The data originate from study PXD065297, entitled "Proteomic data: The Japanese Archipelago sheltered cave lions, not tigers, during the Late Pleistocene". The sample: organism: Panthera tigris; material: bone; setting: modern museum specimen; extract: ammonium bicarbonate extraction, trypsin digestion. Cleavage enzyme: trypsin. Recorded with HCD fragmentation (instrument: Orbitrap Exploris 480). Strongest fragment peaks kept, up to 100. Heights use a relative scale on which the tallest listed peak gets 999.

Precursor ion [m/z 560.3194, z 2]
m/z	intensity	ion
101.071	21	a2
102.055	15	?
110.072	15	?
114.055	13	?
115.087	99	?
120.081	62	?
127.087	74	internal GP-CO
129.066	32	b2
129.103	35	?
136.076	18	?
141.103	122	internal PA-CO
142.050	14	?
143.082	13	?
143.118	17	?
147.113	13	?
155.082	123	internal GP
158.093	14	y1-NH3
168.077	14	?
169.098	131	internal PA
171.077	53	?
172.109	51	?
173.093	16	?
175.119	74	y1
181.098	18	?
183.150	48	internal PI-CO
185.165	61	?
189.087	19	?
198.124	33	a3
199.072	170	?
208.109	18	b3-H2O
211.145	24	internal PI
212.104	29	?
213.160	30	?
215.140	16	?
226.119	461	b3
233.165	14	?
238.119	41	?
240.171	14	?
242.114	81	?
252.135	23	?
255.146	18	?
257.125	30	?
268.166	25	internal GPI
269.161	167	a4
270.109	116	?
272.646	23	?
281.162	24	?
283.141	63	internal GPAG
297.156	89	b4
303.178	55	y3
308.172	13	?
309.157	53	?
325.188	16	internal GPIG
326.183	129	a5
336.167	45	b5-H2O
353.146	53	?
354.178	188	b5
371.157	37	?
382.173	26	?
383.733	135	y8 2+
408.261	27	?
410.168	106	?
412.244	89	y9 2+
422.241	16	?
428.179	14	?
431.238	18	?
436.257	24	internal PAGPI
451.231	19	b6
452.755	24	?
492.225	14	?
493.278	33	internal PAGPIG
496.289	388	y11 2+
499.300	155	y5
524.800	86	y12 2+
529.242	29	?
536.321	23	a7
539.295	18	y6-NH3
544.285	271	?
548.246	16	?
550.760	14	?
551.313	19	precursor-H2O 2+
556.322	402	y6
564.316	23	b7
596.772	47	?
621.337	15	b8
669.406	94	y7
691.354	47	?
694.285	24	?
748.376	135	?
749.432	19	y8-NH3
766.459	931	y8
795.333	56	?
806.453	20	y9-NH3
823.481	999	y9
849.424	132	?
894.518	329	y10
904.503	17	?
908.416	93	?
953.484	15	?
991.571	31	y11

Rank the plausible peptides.
- AGPAGPIGPVGAR (confidence 99%)